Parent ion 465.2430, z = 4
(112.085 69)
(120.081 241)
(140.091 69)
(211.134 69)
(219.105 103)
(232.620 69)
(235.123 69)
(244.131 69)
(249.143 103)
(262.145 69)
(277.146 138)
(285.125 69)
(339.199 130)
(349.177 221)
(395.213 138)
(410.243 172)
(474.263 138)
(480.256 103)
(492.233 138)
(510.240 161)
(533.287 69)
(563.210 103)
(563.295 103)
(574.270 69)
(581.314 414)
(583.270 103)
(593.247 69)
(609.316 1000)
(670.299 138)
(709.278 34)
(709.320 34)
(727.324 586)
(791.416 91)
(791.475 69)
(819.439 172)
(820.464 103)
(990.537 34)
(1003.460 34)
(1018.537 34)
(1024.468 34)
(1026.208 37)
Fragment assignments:
262.145 y2 +DK
349.177 y3 +S
583.270 y5 +SF
670.299 y6 +S
727.324 y7 +G
510.240 b4
609.316 b5 +V
819.439 b7 +PL
474.263 b8^2+ +Q
1018.537 b9 +A
244.131 y2-18
709.320 y7-18
277.146 b2-17
492.233 b4-18
395.213 a3
581.314 a5
339.199 internal PLQ
120.081 imm. F
Peptide matches:
1. RHESVPLQAIGSSFSDK: 99%
Modified residues: none; Elemental formula: C80H128N24O27; Calculated mass: 1856.9381 Da; Error: +2.6 ppm; Intensity explained: 69%; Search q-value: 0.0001; Measured neutral mass: 1856.943 Da

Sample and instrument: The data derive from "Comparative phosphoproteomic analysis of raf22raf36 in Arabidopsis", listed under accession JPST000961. Species sampled: Arabidopsis thaliana. Enzymatic digestion was performed using trypsin. Instrument: TripleTOF 5600.